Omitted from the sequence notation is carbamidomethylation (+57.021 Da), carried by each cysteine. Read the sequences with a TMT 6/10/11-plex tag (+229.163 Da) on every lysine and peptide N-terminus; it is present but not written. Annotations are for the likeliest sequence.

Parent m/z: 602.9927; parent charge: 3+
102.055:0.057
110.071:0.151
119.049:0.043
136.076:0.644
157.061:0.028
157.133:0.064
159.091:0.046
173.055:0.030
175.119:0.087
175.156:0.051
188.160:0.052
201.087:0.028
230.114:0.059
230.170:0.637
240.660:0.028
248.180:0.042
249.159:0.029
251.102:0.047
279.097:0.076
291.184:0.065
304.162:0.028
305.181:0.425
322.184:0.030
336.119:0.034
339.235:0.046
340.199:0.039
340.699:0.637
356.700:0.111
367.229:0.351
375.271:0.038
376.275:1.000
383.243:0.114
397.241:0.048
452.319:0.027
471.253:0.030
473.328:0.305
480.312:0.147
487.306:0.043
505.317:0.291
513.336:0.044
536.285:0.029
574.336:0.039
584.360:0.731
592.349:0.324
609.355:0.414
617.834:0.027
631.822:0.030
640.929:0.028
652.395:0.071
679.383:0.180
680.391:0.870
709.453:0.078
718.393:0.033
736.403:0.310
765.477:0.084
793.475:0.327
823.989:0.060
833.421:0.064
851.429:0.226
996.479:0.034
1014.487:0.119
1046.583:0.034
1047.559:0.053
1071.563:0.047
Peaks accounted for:
y(1) 376.275
y(2) 505.317
y(3) 592.349
y(4) 679.383
y(5) 736.403
y(6) 851.429
y(7) 1014.487
b(1) 367.229
b(2) 480.312
b(2)^2+ 240.660
b(3) 609.355
b(3)^2+ 305.181
b(4) 680.391
b(4)^2+ 340.699
b(5) 793.475
b(5)^2+ 397.241
b(7) 1071.563
b(7)^2+ 536.285
y(2)-H2O 487.306
y(3)-H2O 574.336
y(5)-H2O 718.393
y(6)-H2O 833.421
y(7)-H2O 996.479
a(1) 339.235
a(2) 452.319
a(4) 652.395
a(5) 765.477
internal DG 173.055
internal EA 201.087
internal YD-CO 251.102
internal YD 279.097
internal YDG 336.119
immonium E 102.055
immonium H 110.071
immonium Y 136.076
tag ion 230.170
Candidates:
1) HIEAIYDGSSEK (99%)
Mods: only the fixed ones | Formula: C74[13C]8H129N17[15N]2O26 | Protein match: Cysteine--tRNA ligase, cytoplasmic (CARS, A0A8V0ZQK7) | Position in protein: 71-82 | Residues whose order the peaks leave open: none

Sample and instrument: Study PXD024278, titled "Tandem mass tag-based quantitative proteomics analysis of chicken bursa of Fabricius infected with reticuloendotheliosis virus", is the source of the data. The sample comes from Gallus gallus. Sample conditions: strain: specific-pathogen-free chicken; material: bursa of Fabricius; fraction: 5. Proteins were digested with trypsin. The mass spectrometer used was Q Exactive Plus, with HCD as the fragmentation method.